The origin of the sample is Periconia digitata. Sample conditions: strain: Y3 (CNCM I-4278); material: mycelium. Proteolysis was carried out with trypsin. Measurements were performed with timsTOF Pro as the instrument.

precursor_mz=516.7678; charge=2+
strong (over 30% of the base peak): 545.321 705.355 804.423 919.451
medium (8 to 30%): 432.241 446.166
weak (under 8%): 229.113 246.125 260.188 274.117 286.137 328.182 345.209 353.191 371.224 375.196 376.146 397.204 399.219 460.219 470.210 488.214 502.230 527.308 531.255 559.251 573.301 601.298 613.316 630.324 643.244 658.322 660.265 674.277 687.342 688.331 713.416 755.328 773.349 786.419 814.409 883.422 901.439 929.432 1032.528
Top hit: LDVC[Carbamidomethyl]LGDLK
P(correct): 99%
Molecular formula: C44H77N11O15S
Calculated monoisotopic mass: 1031.5321 Da
Error: -10.7 ppm
Cleavages seen: 7 of 8
Protein: Malate dehydrogenase (PDIGIT_LOCUS4248, A0A9W4UA77)
Protein positions: 317-325
Labelled peaks:
ion	m/z
y4	432.241
y5 +L	545.321
y6 +C[Carbamidomethyl]	705.355
y7 +V	804.423
y8 +D	919.451
b2 +LD	229.113
b3 +V	328.182
b4 +C[Carbamidomethyl]	488.214
b5 +L	601.298
b6 +G	658.322
b7 +D	773.349
y5-H2O	527.308
y6-H2O	687.342
y6-NH3	688.331
y7-H2O	786.419
y8-H2O	901.439
b4-H2O	470.210
b7-H2O	755.328
a4	460.219
a5	573.301
a6	630.324
precursor	1032.528
int LGD	286.137
int LGDL	399.219
int C[Carbamidomethyl]LGD	446.166